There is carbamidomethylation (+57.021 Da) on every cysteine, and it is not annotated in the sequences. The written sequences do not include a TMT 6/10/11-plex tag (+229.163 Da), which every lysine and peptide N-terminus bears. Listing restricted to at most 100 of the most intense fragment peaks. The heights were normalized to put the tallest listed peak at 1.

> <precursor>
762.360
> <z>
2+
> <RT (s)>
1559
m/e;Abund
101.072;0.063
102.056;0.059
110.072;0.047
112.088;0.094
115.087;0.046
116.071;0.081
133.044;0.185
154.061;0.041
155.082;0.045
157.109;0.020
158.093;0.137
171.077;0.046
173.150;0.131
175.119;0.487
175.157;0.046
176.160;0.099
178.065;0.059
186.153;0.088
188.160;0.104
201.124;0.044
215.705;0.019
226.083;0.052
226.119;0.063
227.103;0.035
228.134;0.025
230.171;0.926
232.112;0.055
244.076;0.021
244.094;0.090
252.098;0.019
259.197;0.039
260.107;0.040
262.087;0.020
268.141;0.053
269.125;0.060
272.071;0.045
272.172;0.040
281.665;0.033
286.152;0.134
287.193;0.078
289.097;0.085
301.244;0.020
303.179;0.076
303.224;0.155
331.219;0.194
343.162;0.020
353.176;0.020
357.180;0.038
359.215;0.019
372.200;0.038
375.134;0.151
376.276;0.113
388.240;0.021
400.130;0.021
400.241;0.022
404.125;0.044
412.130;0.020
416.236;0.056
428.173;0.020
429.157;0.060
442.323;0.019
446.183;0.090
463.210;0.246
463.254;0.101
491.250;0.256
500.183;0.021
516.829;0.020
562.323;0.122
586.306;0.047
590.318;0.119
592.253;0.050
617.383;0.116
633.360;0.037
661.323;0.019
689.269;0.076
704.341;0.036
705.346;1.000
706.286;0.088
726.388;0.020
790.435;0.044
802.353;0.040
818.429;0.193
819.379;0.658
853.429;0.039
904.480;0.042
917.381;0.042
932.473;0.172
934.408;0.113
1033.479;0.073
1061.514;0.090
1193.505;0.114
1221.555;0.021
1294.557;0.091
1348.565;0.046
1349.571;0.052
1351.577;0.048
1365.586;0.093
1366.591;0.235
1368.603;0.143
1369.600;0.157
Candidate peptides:
* TCVDINECQR, 90%
Formula: C57[13C]4H103N18[15N]O22S2 | Share of listed intensity explained: 68% | Organism: Mus musculus | Neutral mass: 1522.705 Da
Assignments: 175.119 is y1, 303.179 is y2, 463.210 is y3, 592.253 is y4, 819.379 is y6, 934.408 is y7, 1033.479 is y8, 1193.505 is y9, 331.219 is b1, 491.250 is b2, 590.318 is b3, 705.346 is b4, 818.429 is b5, 932.473 is b6, 1061.514 is b7, 1221.555 is b8, 157.109 is y1-H2O, 158.093 is y1-NH3, 286.152 is y2-NH3, 446.183 is y3-NH3, 689.269 is y5-NH3, 802.353 is y6-NH3, 917.381 is y7-NH3, 303.224 is a1, 463.254 is a2, 562.323 is a3, 790.435 is a5, 904.480 is a6, 226.083 is internal NE-H2O, 228.134 is internal IN, 232.112 is internal CV-CO, 244.094 is internal NE, 260.107 is internal CV, 289.097 is internal CQ, 343.162 is internal DIN, 357.180 is internal INE, 375.134 is internal CVD, 404.125 is internal NEC, 101.072 is immonium Q, 102.056 is immonium E, 112.088 is immonium R-NH3, 133.044 is immonium C(cam), 230.171 is tag ion

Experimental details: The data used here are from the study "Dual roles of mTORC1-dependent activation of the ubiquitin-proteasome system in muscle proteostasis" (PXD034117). The sample was sourced from Mus musculus. Recorded for this sample: material: skeletal muscle. For digestion, trypsin was used. Acquired on Q Exactive HF.